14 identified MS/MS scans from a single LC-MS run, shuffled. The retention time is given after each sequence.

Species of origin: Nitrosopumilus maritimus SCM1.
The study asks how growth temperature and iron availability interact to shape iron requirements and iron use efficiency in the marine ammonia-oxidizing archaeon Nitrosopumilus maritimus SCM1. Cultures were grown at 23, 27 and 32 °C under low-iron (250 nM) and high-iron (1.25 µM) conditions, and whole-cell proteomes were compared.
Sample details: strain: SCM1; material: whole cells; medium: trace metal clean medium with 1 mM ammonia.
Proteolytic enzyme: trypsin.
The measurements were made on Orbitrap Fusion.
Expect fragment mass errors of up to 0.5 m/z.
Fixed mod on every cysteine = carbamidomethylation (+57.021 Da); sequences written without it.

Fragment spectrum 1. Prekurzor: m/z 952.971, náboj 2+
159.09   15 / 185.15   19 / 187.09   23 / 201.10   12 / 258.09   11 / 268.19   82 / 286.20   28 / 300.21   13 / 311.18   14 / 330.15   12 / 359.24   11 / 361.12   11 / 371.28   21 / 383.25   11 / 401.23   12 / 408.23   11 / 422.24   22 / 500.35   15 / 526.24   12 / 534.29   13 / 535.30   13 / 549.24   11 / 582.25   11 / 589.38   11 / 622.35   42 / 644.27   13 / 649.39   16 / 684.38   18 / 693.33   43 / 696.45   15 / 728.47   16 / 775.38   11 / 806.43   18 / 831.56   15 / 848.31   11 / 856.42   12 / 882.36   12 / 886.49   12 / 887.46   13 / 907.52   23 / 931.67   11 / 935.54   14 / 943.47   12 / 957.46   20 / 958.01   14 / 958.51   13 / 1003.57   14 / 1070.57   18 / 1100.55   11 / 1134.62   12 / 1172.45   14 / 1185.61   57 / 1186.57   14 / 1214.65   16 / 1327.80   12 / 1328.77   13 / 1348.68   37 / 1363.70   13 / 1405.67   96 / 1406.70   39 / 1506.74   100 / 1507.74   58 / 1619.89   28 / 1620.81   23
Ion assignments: y3 +CDK (422.24), y4 +L (535.30), y5 +S (622.35), y6 +A (693.33), y7 +L (806.43), y8 +T (907.52), y9 +Y (1070.57), y10 +D (1185.61), y11 +Y (1348.68), y12 +G (1405.67), y13 +T (1506.74), y14 +I (1619.89), b2 +VS (187.09), b3 +V (286.20), b5 +IT (500.35), b3-H2O (268.19), a2 (159.09), a3 (258.09), a4 (371.28), y10 isotope (1186.57), y12 isotope (1406.70), y13 isotope (1507.74), y14 isotope (1620.81)
Leading candidate: VSVITGYDYTLASLCDK
ID confidence: confident
RT (min): 39.5

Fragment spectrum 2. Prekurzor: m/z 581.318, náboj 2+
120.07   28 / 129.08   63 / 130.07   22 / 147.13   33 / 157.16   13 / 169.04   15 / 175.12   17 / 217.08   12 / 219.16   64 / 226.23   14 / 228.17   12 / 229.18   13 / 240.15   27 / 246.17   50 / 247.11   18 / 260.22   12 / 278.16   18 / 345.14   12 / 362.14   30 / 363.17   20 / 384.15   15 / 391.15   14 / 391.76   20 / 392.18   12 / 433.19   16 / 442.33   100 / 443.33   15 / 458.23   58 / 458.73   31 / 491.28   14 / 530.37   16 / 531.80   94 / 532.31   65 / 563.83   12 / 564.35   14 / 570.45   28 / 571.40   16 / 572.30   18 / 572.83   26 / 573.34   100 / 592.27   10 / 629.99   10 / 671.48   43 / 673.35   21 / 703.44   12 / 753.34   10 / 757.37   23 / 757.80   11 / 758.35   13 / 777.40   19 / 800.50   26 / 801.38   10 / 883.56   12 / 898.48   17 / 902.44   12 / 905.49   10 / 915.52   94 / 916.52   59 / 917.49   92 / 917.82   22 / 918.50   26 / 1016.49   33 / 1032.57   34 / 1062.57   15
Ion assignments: y1 +R (175.12), y2 +A (246.17), y4 +PV (442.33), y5 +K (570.45), y6 +T (671.48), y7 +E (800.50), y8 +D (915.52), y8 2+ (458.23), y9 +F (1062.57), y9 2+ (531.80), b3 +VFD (362.14), b4 +E (491.28), b5 +T (592.27), y1-H2O (157.16), y2-H2O (228.17), b6-NH3 (703.44), a2 (219.16), b2-H2O or y2-NH3 (229.18), y3 or b3-NH3 (345.14), b8-H2O or y8-NH3 (898.48), parent-H2O 2+ (572.30), F immonium (120.07), y4 isotope (443.33), y7 isotope (801.38)
Leading candidate: VFDETKPVAR
ID confidence: confident
RT (min): 7.4

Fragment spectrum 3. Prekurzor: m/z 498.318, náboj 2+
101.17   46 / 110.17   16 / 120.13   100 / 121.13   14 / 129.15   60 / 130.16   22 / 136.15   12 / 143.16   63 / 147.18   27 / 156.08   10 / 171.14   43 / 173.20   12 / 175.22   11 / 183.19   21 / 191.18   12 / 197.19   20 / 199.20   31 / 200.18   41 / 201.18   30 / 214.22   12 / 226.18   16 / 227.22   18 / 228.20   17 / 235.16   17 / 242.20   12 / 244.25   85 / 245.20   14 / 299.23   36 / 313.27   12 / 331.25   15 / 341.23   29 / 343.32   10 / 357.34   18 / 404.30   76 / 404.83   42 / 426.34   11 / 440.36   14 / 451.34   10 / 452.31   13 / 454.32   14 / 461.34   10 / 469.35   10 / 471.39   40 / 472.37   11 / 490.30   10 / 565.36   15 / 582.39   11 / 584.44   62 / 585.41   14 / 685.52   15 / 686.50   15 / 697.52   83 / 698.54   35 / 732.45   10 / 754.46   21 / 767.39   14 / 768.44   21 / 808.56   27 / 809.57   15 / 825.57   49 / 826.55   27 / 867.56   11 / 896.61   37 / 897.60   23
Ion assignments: y1 +K (147.18), y2 +P (244.25), y3 +L (357.34), y4 +N (471.39), y5 +I (584.44), y6 +L (697.52), y7 +Q (825.57), y8 +A (896.61), b2 +VA (171.14), b3 +Q (299.23), y1-H2O (129.15), y2-H2O (226.18), y2-NH3 (227.22), y4-NH3 (454.32), y7-NH3 (808.56), a2 (143.16), y4 isotope (472.37), y5 isotope (585.41), y6 isotope (698.54), y7-NH3 isotope (809.57), y7 isotope (826.55), y8 isotope (897.60)
Leading candidate: VAQLINLPK
ID confidence: confident
RT (min): 25.4

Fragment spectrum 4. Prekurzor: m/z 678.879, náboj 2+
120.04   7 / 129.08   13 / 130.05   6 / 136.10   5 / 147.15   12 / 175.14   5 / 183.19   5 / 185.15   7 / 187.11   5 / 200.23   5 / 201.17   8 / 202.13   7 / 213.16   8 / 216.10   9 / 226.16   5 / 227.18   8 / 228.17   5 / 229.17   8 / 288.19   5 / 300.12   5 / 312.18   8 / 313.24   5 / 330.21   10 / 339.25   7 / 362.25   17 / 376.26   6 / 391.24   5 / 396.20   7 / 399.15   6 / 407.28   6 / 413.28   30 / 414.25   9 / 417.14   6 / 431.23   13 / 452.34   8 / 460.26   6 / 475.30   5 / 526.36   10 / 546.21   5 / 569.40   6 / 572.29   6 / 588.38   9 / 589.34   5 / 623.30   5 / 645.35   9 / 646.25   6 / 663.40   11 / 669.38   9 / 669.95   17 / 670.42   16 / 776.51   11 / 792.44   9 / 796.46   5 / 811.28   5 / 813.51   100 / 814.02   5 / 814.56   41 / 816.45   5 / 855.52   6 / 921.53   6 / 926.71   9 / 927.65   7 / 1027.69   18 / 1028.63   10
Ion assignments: y1 +K (147.15), y3 +SQ (362.25), y4 +I (475.30), y5 +L (588.38), y7 +PQ (813.51), y7 2+ (407.28), y8 +I (926.71), y9 +T (1027.69), b2 +NS (202.13), b3 +Q (330.21), b4 +T (431.23), y1-H2O (129.08), y7-NH3 (796.46), b2-NH3 (185.15), b3-H2O (312.18), b4-H2O (413.28), b5-H2O (526.36), b6-H2O (623.30), parent-H2O 2+ (669.95), y5 isotope (589.34), y9 isotope (1028.63)
Leading candidate: NSQTIPQLISQK
ID confidence: confident
RT (min): 22.5

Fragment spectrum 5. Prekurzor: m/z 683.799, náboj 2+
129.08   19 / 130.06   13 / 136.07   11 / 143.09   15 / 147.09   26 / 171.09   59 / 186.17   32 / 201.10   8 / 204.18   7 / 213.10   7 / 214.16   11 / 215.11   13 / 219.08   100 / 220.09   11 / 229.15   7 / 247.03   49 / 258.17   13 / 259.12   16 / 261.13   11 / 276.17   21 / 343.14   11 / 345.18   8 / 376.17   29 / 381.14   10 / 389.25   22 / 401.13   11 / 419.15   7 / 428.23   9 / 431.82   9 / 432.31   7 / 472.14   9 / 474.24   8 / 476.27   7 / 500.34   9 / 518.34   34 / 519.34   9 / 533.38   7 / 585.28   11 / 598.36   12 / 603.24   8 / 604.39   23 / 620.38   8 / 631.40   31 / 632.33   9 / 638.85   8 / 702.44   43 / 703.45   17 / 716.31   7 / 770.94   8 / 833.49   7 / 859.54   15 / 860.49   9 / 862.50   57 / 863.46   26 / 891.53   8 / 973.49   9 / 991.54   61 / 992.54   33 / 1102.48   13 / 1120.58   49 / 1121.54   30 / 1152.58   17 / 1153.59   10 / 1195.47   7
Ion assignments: y1 +K (147.09), y2 +E (276.17), y3 +I (389.25), y4 +E (518.34), y5 +L (631.40), y6 +A (702.44), y7 +C (862.50), y7 2+ (431.82), y8 +E (991.54), y9 +E (1120.58), b2 +DM (247.03), b3 +E (376.17), y1-H2O (129.08), y2-H2O (258.17), y2-NH3 (259.12), y4-H2O (500.34), y8-H2O (973.49), b2-H2O (229.15), a2 (219.08), y4 isotope (519.34), y5 isotope (632.33), y6 isotope (703.45), y7 isotope (863.46), y8 isotope (992.54), y9 isotope (1121.54)
Leading candidate: DMEECALEIEK
ID confidence: confident
RT (min): 24.0

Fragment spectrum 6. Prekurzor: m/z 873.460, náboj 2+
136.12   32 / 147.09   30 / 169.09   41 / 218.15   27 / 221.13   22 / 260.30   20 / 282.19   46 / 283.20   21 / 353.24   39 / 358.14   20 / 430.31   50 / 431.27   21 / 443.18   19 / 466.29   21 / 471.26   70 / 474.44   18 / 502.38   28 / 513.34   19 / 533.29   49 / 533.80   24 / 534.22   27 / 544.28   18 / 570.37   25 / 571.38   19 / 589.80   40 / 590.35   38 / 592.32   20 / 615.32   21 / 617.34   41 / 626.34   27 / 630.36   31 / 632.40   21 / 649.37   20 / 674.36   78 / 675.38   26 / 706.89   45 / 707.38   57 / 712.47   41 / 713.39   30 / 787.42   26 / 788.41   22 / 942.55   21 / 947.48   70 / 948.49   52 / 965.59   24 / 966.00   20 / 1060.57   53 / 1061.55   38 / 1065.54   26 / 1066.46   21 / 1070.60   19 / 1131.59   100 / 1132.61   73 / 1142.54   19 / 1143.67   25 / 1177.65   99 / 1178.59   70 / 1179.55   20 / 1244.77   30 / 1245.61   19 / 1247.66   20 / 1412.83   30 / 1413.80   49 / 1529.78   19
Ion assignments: y1 +K (147.09), y2 +A (218.15), y6 (617.34), y7 +G (674.36), y8 +I (787.42), y9 +C (947.48), y10 +L (1060.57), y11 +A (1131.59), y12 +I (1244.77), y14 +PA (1412.83), y14 2+ (706.89), b2 +YG (221.13), b4 +LP (431.27), b5 +A (502.38), b6 +I (615.32), y9 2+ or a5 (474.44), y7 isotope (675.38), y9 isotope (948.49), y10 isotope (1061.55), y11 isotope (1132.61), y12 isotope (1245.61)
Leading candidate: YGLPAIALCIGPNGMAK
ID confidence: confident
RT (min): 42.0

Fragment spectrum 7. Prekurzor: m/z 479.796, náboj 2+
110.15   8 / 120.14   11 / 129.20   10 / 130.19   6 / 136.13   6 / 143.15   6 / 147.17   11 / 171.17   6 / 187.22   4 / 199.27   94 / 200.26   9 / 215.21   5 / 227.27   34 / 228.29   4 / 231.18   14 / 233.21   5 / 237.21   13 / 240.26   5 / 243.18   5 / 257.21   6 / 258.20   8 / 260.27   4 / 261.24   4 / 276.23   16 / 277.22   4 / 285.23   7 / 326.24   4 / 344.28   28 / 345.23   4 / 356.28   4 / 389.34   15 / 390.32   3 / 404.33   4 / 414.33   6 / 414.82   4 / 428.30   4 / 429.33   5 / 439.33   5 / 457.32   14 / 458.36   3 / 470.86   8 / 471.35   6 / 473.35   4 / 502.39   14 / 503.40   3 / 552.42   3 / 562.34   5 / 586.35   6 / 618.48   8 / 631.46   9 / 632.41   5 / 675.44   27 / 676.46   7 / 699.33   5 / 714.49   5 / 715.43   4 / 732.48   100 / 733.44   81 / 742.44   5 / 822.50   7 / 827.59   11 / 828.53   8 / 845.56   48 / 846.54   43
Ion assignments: y1 +K (147.17), y2 +E (276.23), y3 +I (389.34), y4 +L (502.39), y5 +E (631.46), y6 +T (732.48), y7 +L (845.56), b2 +IL (227.27), b4 +TE (457.32), y1-H2O (129.20), y2-H2O (258.20), y6-H2O (714.49), y7-H2O (827.59), b4-H2O (439.33), b5-H2O (552.42), a2 (199.27), a4 (429.33), parent-H2O 2+ (470.86), y3 isotope (390.32), b4 isotope (458.36), y4 isotope (503.40)
Leading candidate: ILTELIEK
ID confidence: confident
RT (min): 24.6

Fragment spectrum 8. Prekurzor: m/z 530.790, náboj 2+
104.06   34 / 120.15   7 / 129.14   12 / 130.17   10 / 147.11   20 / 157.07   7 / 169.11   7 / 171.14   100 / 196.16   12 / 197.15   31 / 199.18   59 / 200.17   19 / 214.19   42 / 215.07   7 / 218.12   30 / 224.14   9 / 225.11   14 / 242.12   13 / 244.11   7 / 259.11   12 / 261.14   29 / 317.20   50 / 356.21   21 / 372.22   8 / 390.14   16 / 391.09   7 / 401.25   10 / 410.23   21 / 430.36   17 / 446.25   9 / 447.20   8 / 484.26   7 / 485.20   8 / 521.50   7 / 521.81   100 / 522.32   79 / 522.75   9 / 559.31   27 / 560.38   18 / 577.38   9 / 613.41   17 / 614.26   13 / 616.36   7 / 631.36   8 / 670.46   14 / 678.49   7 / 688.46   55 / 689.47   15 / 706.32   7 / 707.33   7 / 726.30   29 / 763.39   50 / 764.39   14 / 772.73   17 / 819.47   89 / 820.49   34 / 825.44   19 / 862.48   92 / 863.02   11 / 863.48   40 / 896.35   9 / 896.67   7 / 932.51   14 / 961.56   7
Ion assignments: y1 +K (147.11), y2 +A (218.12), y3 +V (317.20), y4 +I (430.36), y5 +E (559.31), y6 +E (688.46), y7 +M (819.47), y7 2+ (410.23), y8 +L (932.51), b2 +QL (242.12), b5 +MEE (631.36), y1-H2O (129.14), b2-H2O (224.14), b2-NH3 (225.11), b3-NH3 (356.21), b4-H2O (484.26), b4-NH3 (485.20), b6-H2O (726.30), b7-H2O (825.44), a2 (214.19), parent-H2O 2+ (521.81), M immonium (104.06), y6 isotope (689.47), y7 isotope (820.49)
Leading candidate: QLMEEIVAK
ID confidence: confident
RT (min): 21.4

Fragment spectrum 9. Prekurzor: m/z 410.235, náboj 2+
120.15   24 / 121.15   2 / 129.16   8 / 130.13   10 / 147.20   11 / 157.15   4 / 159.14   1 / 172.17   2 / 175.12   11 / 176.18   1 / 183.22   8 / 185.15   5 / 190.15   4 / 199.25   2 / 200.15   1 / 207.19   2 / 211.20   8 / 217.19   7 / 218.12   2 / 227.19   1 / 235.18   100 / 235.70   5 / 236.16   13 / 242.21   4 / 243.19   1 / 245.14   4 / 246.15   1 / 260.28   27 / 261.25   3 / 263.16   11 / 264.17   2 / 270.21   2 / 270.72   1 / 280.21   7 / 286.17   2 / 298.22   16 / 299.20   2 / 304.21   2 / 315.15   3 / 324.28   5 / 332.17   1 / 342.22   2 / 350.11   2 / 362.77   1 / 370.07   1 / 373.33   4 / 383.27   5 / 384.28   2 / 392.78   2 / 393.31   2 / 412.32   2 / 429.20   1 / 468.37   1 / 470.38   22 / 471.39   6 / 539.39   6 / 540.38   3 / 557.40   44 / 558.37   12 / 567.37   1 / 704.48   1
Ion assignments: y1 +K (147.20), y2 +L (260.28), y3 +I (373.33), y4 +P (470.38), y4 2+ (235.70), y5 +S (557.40), b2 +DF (263.16), y1-H2O (129.16), y1-NH3 (130.13), y2-H2O (242.21), y5-H2O (539.39), b2-H2O (245.14), a2 (235.18), F immonium (120.15), y4 isotope (471.39), y5 isotope (558.37)
Leading candidate: DFSPILK
ID confidence: confident
RT (min): 24.1

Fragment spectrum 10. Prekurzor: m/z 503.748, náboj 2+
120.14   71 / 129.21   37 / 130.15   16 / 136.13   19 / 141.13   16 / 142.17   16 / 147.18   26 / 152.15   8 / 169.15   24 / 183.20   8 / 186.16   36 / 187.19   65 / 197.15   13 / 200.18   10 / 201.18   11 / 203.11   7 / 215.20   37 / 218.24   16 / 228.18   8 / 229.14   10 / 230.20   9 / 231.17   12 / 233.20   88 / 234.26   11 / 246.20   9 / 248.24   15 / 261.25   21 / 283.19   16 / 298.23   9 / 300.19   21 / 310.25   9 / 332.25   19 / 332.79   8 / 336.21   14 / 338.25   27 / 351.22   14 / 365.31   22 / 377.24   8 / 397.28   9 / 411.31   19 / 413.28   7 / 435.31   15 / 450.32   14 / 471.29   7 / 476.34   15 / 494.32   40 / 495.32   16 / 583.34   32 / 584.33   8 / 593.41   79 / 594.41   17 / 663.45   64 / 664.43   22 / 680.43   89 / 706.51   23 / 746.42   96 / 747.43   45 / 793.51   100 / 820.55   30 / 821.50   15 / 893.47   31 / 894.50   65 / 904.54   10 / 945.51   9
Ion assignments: y1 +K (147.18), y2 +T (248.24), y3 +Y (411.31), y5 +GD (583.34), y6 +Y (746.42), y7 +F (893.47), b2 +LF (261.25), y1-H2O (129.21), y2-NH3 (231.17), a2 (233.20), parent-H2O 2+ (494.32), F immonium (120.14), Y immonium (136.13), y5 isotope (584.33), y6 isotope (747.43)
Leading candidate: LFYGDYTK
ID confidence: confident
RT (min): 18.7

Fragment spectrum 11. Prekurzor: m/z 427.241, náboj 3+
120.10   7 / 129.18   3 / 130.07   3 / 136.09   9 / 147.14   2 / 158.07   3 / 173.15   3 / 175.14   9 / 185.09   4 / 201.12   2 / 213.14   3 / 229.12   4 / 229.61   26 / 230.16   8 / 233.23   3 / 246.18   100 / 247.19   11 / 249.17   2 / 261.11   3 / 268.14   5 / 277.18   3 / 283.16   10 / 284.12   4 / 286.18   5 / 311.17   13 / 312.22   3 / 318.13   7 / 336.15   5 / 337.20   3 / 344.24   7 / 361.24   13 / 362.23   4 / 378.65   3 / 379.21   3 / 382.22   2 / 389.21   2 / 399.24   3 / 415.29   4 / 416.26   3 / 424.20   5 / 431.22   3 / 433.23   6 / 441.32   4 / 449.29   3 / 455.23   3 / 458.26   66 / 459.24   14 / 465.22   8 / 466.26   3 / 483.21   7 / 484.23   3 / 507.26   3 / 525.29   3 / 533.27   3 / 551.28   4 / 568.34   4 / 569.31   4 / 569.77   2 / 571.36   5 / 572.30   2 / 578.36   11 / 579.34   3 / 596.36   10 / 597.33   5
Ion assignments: y1 +R (175.14), y2 +A (246.18), y3 +D (361.24), y4 +P (458.26), y4 2+ (229.61), y5 +I (571.36), b2 +YF (311.17), b3 +I (424.20), b4 +T (525.29), b5 +A (596.36), b5-H2O (578.36), a2 (283.16), F immonium (120.10), Y immonium (136.09), y3 isotope (362.23), y4 isotope (459.24), y5 isotope (572.30), b5-H2O isotope (579.34), b5 isotope (597.33)
Leading candidate: YFITAIIPDAR
ID confidence: confident
RT (min): 39.8

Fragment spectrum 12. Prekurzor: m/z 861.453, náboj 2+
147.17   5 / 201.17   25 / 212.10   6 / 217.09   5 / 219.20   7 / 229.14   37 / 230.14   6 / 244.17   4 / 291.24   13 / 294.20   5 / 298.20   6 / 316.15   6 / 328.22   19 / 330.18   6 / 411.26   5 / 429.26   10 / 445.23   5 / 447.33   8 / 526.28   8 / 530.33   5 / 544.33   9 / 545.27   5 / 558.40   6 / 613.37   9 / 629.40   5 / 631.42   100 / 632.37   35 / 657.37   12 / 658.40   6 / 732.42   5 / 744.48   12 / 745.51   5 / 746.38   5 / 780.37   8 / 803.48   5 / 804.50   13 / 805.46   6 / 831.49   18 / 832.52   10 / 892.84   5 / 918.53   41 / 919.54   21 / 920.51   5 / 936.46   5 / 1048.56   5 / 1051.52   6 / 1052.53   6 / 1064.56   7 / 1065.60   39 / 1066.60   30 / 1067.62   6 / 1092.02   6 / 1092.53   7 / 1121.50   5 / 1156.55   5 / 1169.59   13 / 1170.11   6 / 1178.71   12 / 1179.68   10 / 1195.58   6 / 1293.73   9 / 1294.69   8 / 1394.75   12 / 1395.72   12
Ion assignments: y1 +K (147.17), y3 +GS (291.24), y5 +GV (447.33), y7 +PS (631.42), y8 +I (744.48), y9 +S (831.49), y10 +S (918.53), y11 +F (1065.60), y12 +L (1178.71), y13 +D (1293.73), y14 +T (1394.75), b2 +DL (229.14), b3 +V (328.22), b4 +T (429.26), b5 +D (544.33), b6 +L (657.37), b7 +F (804.50), y2-NH3 (217.09), y7-H2O (613.37), y11-NH3 (1048.56), b2-NH3 (212.10), b4-H2O (411.26), b5-H2O (526.28), a2 (201.17), a6 (629.40), y7 isotope (632.37), b6 isotope (658.40), y8 isotope (745.51), b7 isotope (805.46), y9 isotope (832.52), y10 isotope (919.54), y11 isotope (1066.60), y12 isotope (1179.68), y13 isotope (1294.69), y14 isotope (1395.72)
Leading candidate: DLVTDLFSSIPSGVGSK
ID confidence: confident
RT (min): 54.5

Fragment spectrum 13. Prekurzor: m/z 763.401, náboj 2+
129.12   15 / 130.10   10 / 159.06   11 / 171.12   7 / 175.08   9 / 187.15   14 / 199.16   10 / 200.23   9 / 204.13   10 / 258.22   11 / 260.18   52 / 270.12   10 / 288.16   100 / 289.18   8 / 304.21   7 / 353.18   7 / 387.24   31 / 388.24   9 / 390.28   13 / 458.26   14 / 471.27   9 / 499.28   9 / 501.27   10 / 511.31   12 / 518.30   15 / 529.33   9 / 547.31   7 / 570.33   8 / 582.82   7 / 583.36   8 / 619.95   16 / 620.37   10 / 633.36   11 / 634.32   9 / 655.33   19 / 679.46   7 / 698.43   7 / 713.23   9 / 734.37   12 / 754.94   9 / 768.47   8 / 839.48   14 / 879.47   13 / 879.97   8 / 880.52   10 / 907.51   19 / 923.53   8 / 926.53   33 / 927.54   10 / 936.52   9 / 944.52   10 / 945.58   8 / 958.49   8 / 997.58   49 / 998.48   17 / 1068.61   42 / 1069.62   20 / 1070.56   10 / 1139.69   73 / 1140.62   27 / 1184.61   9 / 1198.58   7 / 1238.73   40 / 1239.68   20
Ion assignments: y2 +GK (204.13), y3 +W (390.28), y4 +Q (518.30), y5 +H (655.33), y6 +L (768.47), y7 +A (839.48), y8 +S (926.53), y9 +A (997.58), y9 2+ (499.28), y10 +A (1068.61), y11 +A (1139.69), y11 2+ (570.33), y12 +V (1238.73), y12 2+ (619.95), b2 +TW (288.16), b3 +V (387.24), b4 +A (458.26), b5 +A (529.33), y1-H2O (129.12), y2-NH3 (187.15), b2-H2O (270.12), b5-H2O (511.31), b6-NH3 (583.36), a2 (260.18), y4-NH3 or a5 (501.27), W immonium (159.06), b3 isotope (388.24), y8 isotope (927.54), y9 isotope (998.48), y10 isotope (1069.62), y11 isotope (1140.62), y12 isotope (1239.68)
Leading candidate: TWVAAASALHQWGK
ID confidence: confident
RT (min): 29.5

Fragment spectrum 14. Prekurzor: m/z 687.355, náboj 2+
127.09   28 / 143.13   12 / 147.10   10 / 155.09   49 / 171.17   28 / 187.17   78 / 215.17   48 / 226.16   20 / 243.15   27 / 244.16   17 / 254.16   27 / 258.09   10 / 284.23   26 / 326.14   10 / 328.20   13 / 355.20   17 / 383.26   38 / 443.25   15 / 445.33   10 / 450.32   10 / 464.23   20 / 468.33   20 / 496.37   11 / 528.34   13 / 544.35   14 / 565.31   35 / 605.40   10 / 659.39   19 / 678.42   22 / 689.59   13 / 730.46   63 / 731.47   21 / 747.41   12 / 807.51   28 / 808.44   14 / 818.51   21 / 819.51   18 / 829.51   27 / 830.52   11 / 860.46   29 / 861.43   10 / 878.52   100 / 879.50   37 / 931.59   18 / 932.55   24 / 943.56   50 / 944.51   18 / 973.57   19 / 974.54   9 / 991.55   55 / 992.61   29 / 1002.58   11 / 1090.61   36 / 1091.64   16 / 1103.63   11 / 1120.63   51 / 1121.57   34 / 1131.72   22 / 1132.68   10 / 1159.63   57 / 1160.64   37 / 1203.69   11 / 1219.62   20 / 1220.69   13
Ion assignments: y1 +K (147.10), y4 +GME (464.23), y5 +T (565.31), y7 +EI (807.51), y8 +A (878.52), y9 +I (991.55), y10 +E (1120.63), y11 +V (1219.62), b2 +GP (155.09), b3 +V (254.16), b4 +E (383.26), b5 +I (496.37), y8-H2O (860.46), y9-H2O (973.57), a2 (127.09), a3 (226.16), a4 (355.20), a5 (468.33), y7 isotope (808.44), y8 isotope (879.50), y9 isotope (992.61), y10 isotope (1121.57), y11 isotope (1220.69)
Leading candidate: GPVEIAEITGMEK
ID confidence: confident
RT (min): 30.3